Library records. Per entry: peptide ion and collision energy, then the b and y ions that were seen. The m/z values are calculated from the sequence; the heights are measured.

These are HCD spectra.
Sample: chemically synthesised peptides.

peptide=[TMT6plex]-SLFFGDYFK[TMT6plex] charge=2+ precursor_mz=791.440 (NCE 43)
317.20 (100.0) b1
376.28 (56.0) y1
430.29 (78.0) b2
523.34 (27.0) y2
577.35 (49.0) b3
686.41 (39.0) y3
724.42 (11.0) b4
781.44 (6.0) b5
801.43 (6.0) y4
858.46 (14.0) y5
896.47 (38.0) b6
1005.52 (12.0) y6
1059.53 (5.0) b7
1152.59 (4.0) y7
1206.60 (2.0) b8
1265.68 (2.0) y8

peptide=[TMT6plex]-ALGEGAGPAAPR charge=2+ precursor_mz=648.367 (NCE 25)
175.12 (21.0) y1
272.17 (41.0) y2
301.21 (89.0) b1
343.21 (15.0) y3
414.29 (73.0) b2
471.31 (18.0) b3
498.27 (8.0) y11²⁺
511.30 (12.0) y5
568.32 (24.0) y6
600.36 (95.0) b4
696.38 (100.0) y8
785.44 (39.0) b7
825.42 (14.0) y9
882.44 (69.0) y10
995.53 (65.0) y11
1024.56 (75.0) b10

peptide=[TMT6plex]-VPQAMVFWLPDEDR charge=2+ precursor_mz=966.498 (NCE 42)
175.12 (93.0) y1
290.15 (42.0) y2
329.24 (100.0) b1
419.19 (73.0) y3
426.29 (4.0) b2
534.22 (4.0) y4
554.35 (10.0) b3
625.39 (19.0) b4
631.27 (37.0) y5
744.35 (9.0) y6
756.43 (17.0) b5
855.50 (11.0) b6
930.43 (9.0) y7
1002.56 (8.0) b7
1077.50 (9.0) y8
1176.57 (3.0) y9
1307.61 (3.0) y10
1378.65 (2.0) y11
1603.76 (7.0) y13

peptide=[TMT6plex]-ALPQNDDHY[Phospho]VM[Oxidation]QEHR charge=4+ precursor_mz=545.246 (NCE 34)
156.59 (3.0) y2²⁺
175.12 (9.0) y1
301.21 (19.0) b1
312.18 (17.0) y2
358.66 (1.0) y5²⁺
399.16 (2.0) y8³⁺
414.29 (100.0) b2
437.50 (3.0) y9³⁺
441.22 (8.0) y3
475.85 (1.0) y10³⁺
511.34 (1.0) b3
513.86 (1.0) y11³⁺
560.78 (2.0) b8²⁺
569.28 (10.0) y4
588.90 (3.0) y13³⁺
598.24 (5.0) y8²⁺
639.40 (6.0) b4
655.75 (5.0) y9²⁺
682.30 (7.0) b9²⁺
713.27 (5.0) y10²⁺
716.31 (2.0) y5
731.83 (6.0) b10²⁺
770.29 (10.0) y11²⁺
805.35 (2.0) b11²⁺
815.38 (1.0) y6

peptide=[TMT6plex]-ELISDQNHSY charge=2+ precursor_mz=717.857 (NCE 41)
182.08 (5.0) y1
269.11 (4.0) y2
359.21 (66.0) b1
406.17 (9.0) y3
472.30 (87.0) b2
585.38 (62.0) b3
672.41 (24.0) b4
787.44 (100.0) b5
915.50 (29.0) b6
1029.54 (22.0) b7

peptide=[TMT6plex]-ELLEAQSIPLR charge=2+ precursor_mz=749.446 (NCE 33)
175.12 (64.0) y1
359.21 (100.0) b1
385.26 (58.0) y3
472.30 (72.0) b2
498.34 (13.0) y4
585.38 (58.0) b3
713.43 (14.0) y6
714.42 (83.0) b4
784.47 (66.0) y7
785.46 (49.0) b5
913.52 (82.0) b6
1000.55 (61.0) b7
1026.59 (52.0) y9
1113.64 (33.0) b8
1139.68 (58.0) y10
1323.77 (16.0) b10

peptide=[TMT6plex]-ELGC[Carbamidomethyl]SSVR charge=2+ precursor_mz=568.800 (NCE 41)
175.12 (100.0) y1
274.19 (9.0) y2
359.21 (45.0) b1
472.30 (20.0) b2
529.32 (28.0) b3
665.30 (21.0) y6
689.35 (31.0) b4
776.38 (25.0) b5
778.39 (37.0) y7
863.41 (34.0) b6

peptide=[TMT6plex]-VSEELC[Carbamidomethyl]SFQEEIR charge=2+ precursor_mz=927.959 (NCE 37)
175.12 (87.0) y1
288.20 (100.0) y2
329.24 (76.0) b1
416.27 (30.0) b2
417.25 (29.0) y3
545.31 (43.0) b3
546.29 (12.0) y4
674.36 (96.0) b4
720.33 (2.0) y11²⁺
787.44 (46.0) b5
821.42 (13.0) y6
908.45 (20.0) y7
947.47 (32.0) b6
1034.50 (30.0) b7
1068.48 (21.0) y8
1181.57 (41.0) b8
1309.63 (9.0) b9
1310.60 (25.0) y10
1438.67 (8.0) b10
1439.65 (14.0) y11
1526.68 (49.0) y12
1567.71 (8.0) b11
1680.80 (10.0) b12

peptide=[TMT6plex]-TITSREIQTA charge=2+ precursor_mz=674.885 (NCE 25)
191.10 (23.0) y2
319.16 (12.0) y3
331.22 (29.0) b1
394.75 (13.0) b5²⁺
444.30 (19.0) b2
459.27 (23.0) b6²⁺
515.81 (13.0) b7²⁺
545.35 (8.0) b3
579.84 (80.0) b8²⁺
630.36 (100.0) b9²⁺
804.42 (5.0) y7
905.47 (10.0) y8
1018.55 (14.0) y9
1030.61 (5.0) b7
1158.67 (6.0) b8

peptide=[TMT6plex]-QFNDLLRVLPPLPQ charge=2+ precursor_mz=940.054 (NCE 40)
147.08 (38.0) y1
244.13 (100.0) y2
357.21 (2.0) y3
358.23 (37.0) b1
454.27 (3.0) y4
505.30 (9.0) b2
551.32 (41.0) y5
558.82 (50.0) b7²⁺
608.36 (17.0) b8²⁺
619.34 (7.0) b3
664.40 (2.0) y6
664.90 (19.0) b9²⁺
713.42 (19.0) b10²⁺
734.37 (51.0) b4
761.95 (15.0) b11²⁺
818.49 (5.0) b12²⁺
847.45 (26.0) b5
919.57 (3.0) y8
960.54 (13.0) b6
1032.66 (3.0) y9
1116.64 (8.0) b7
1145.74 (16.0) y10
1215.70 (5.0) b8
1260.77 (3.0) y11
1328.79 (4.0) b9
1374.81 (3.0) y12
1521.88 (4.0) y13
1522.89 (4.0) b11

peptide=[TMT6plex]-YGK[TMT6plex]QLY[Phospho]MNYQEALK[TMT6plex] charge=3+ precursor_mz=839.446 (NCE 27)
376.28 (81.0) y1
393.23 (19.0) b1
404.26 (26.0) b3²⁺
450.26 (4.0) b2
468.29 (39.0) b4²⁺
489.36 (55.0) y2
490.78 (3.0) y6²⁺
524.83 (37.0) b5²⁺
560.40 (77.0) y3
646.35 (48.0) b6²⁺
689.44 (63.0) y4
711.87 (44.0) b7²⁺
768.89 (98.0) b8²⁺
817.50 (62.0) y5
850.42 (100.0) b9²⁺
914.45 (69.0) b10²⁺
978.97 (55.0) b11²⁺
980.56 (22.0) y6
1014.49 (38.0) b12²⁺
1062.55 (17.0) y13²⁺
1071.03 (22.0) b13²⁺
1225.64 (7.0) y8

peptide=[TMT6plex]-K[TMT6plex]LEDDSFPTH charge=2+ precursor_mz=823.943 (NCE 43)
156.08 (100.0) y1
257.12 (22.0) y2
354.18 (15.0) y3
501.25 (1.0) y4
530.31 (45.0) b5²⁺
573.82 (12.0) b6²⁺
587.43 (21.0) b1
647.36 (2.0) b7²⁺
700.51 (5.0) b2
829.55 (4.0) b3
944.58 (11.0) b4
1059.61 (22.0) b5
1146.64 (6.0) b6
1293.71 (2.0) b7

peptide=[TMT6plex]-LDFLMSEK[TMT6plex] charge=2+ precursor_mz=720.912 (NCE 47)
343.25 (20.0) b1
376.28 (25.0) y1
458.28 (100.0) b2
505.32 (7.0) y2
592.35 (14.0) y3
605.35 (34.0) b3
718.43 (18.0) b4
723.39 (10.0) y4
836.47 (3.0) y5
849.47 (6.0) b5
936.51 (2.0) b6
983.54 (3.0) y6
1098.57 (2.0) y7